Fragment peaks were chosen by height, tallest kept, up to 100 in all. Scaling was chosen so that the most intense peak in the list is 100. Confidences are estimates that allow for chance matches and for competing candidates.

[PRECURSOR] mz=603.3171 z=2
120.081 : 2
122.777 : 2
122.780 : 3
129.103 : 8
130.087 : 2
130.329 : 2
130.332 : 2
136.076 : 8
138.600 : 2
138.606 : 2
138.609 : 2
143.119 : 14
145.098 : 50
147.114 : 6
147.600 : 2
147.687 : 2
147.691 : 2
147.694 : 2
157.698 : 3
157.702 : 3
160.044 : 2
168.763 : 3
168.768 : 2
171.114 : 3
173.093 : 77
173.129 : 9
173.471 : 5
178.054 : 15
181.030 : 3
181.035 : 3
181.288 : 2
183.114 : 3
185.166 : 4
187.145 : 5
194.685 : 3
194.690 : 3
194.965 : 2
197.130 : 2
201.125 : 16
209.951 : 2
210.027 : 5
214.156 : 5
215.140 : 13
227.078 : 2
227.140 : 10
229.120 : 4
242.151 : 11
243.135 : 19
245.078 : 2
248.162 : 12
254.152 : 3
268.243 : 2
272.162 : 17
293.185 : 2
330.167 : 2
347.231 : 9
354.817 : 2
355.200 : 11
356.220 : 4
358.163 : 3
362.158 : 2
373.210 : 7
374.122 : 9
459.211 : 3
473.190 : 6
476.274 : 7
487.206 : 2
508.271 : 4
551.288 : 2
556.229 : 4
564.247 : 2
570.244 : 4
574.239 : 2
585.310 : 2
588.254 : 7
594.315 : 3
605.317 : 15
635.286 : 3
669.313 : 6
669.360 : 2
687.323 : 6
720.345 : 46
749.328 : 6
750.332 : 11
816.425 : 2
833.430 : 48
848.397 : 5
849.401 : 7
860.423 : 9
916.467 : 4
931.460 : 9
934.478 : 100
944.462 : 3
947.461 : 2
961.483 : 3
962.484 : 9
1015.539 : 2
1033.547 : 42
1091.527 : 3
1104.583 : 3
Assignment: TAVTIDEEVTK
Est. probability: 99%
Modified residues: none; Chemical formula: C51H88N12O21; Error: +0.8 ppm; Share of listed intensity explained: 68%; Backbone bonds with an ion: 10 of 10
Fragment assignments: 147.114 is y1+, 248.162 is y2+, 347.231 is y3+, 476.274 is y4+, 605.317 is y5+, 720.345 is y6+, 833.430 is y7+, 934.478 is y8+, 1033.547 is y9+, 1104.583 is y10+, 173.093 is b2+, 272.162 is b3+, 373.210 is b4+, 129.103 is y1-H2O+, 130.087 is y1-NH3+, 916.467 is y8-H2O+, 1015.539 is y9-H2O+, 508.271 is y9-H2O++, 254.152 is b3-H2O+, 355.200 is b4-H2O+, 145.098 is a2+, 594.315 is precursor-H2O++, 143.119 is int. AV-CO, 171.114 is int. AV, 173.129 is int. VT-CO, 183.114 is int. VT-H2O, 187.145 is int. TI-CO, 197.130 is int. TI-H2O, 201.125 is int. VT, 215.140 is int. TI, 229.120 is int. ID, 245.078 is int. DE, 330.167 is int. TID, 358.163 is int. IDE, 374.122 is int. DEE, 459.211 is int. TIDE, 473.190 is int. DEEV, 487.206 is int. IDEE

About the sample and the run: Sample species: Candidatus Kuenenia stuttgartensis. Sample details: run type: fraction series; strain: CSTR1; material: cell extract; extract: size exclusion fraction F4 (0.5 mL); fraction: F4. Digested with trypsin. The peptide ions were fragmented by HCD; the mass spectrometer was Orbitrap Fusion.